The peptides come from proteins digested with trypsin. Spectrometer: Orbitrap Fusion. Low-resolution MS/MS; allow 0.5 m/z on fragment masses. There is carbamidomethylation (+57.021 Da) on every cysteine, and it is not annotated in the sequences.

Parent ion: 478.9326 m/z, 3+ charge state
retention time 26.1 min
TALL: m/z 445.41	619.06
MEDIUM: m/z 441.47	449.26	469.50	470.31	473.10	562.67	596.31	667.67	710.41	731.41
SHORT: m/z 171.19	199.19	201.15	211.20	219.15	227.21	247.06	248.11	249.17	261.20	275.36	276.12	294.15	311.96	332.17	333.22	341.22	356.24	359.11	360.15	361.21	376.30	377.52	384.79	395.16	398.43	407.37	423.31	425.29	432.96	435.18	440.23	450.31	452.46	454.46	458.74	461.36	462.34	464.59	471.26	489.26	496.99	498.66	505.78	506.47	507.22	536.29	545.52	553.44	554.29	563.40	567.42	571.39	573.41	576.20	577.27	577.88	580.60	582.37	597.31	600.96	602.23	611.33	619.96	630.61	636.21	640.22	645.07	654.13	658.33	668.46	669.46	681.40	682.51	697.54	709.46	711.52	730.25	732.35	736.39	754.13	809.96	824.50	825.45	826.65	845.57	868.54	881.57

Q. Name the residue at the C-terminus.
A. Lysine, symbol K.

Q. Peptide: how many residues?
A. Residue count: 12.

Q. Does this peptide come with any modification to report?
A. No, there is none to report.

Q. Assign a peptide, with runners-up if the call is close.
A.
#1 TPLLELSNYEKK 0.99

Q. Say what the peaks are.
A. 619.06 y10(2+), 445.41 y11(3+), 667.67 y11(2+), 473.10 precursor-H2O(3+), 562.67 y9(2+), 441.47 y7(2+), 199.19 b2, 496.99 y8-H2O(2+), 505.78 y8(2+), 567.42 y4, 275.36 y2, 681.40 y5, 425.29 b4, 868.54 b8, 171.19 a2

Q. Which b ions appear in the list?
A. b2, b4 and b8.

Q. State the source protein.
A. Cysteine synthase (B2M23_08270, A0AAC9QTX2), residues 15 to 26 (shared; other genes: 1).